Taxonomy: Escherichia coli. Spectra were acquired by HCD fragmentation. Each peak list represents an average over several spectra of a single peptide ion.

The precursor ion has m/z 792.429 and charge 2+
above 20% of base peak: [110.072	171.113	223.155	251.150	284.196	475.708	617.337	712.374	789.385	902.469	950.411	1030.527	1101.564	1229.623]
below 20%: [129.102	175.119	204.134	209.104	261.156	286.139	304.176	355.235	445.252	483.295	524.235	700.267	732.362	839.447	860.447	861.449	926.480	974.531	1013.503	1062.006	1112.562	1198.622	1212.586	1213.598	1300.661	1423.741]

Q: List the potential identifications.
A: VALAQAQLGDTAAAQR
Assignment confidence: almost certain

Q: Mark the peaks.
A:
y_1	175.119
y_4	445.252
y_6	617.337
y_7	732.362
y_8	789.385
y_9	902.469
y_10	1030.527
y_11	1101.564
y_12	1229.623
y_13	1300.661
b_2	171.113
b_3	284.196
b_4	355.235
b_5	483.295
y_10-NH3	1013.503
y_12-NH3	1212.586
internal LGD	286.139
y_12-NH3+i	1213.598

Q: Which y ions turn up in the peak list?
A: y1, y4, y6, y7, y8, y9, y10, y11, y12 and y13.

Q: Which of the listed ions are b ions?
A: b2, b3, b4 and b5.

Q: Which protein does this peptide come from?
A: Cellulose synthase operon protein C (bcsC, P37650), residues 677 to 692.

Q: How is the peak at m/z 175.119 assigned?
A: Ion: y_1. m/z: 175.119. Corresponds to the last residue (R), charge 1+.